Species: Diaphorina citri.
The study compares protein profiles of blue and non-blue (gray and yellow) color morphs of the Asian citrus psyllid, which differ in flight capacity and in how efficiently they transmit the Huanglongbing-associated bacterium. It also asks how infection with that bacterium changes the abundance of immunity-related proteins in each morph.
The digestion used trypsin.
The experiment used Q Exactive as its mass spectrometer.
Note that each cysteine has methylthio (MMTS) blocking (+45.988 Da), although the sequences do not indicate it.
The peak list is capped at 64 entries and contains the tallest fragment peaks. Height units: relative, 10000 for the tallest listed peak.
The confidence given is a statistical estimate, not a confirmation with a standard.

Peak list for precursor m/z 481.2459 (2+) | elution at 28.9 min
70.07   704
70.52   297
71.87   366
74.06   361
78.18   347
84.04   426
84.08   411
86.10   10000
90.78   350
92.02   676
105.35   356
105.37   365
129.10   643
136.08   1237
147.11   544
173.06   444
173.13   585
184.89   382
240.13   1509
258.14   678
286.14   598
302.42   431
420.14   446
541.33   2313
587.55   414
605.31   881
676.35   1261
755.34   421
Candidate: DGLASLEEK
Conf.: 98%
Calculated monoisotopic mass: 960.4764 Da
Matched intensity: 58%
Bonds covered: 4 of 8
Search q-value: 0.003
Interpreted peaks:
70.07   704 = ?
70.52   297 = ?
71.87   366 = ?
74.06   361 = ?
78.18   347 = ?
84.04   426 = immonium E-18
84.08   411 = immonium K-17
86.10   10000 = immonium L/I
90.78   350 = ?
92.02   676 = ?
105.35   356 = ?
105.37   365 = ?
129.10   643 = y1-18
136.08   1237 = ?
147.11   544 = y1
173.06   444 = b2
173.13   585 = ?
184.89   382 = ?
240.13   1509 = ?
258.14   678 = a3
286.14   598 = b3
302.42   431 = ?
420.14   446 = ?
541.33   2313 = ?
587.55   414 = ?
605.31   881 = y5
676.35   1261 = y6
755.34   421 = ?